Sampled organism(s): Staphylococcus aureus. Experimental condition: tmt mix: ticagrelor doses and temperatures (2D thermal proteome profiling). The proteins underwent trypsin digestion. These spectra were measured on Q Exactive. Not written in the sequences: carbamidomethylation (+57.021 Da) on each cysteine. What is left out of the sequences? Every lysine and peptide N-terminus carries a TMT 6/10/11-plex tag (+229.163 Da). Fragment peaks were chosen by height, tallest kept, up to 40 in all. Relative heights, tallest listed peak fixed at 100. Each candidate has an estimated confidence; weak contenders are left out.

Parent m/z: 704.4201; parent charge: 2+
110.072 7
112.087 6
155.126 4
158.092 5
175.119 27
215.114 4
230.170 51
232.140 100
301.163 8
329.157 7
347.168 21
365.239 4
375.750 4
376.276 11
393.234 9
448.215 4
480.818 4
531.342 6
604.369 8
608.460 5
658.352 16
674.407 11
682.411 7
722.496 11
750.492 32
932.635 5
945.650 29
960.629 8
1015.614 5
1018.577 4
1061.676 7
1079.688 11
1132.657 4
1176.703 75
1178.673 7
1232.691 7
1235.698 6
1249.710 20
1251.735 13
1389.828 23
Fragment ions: y2 = 232.140; b6 = 1176.703; whole tag = 230.170; b2 = 750.492; y1 = 175.119; y3 = 347.168; y6 = 658.352; a2 = 722.496; b1 = 393.234; b4 = 960.629; b5 = 1061.676; y3-18 = 329.157; Imm-R-17 = 112.087; b5^2 = 531.342; a4 = 932.635; y7 = 1015.614; y1-17 = 158.092; a1 = 365.239; b4^2 = 480.818; y2-17 = 215.114; y4 = 448.215
Candidate: YKPITN[Deamidated]GR
Match confidence: 0.99
Chemical formula: C58[13C]8H108N14[15N]2O17; Calculated mass: 1406.8287 Da; Explained intensity: 68%; Bonds covered: 6 of 7; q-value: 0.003; Organism: Staphylococcus aureus; Order not fixed by the main ion series: P3-I4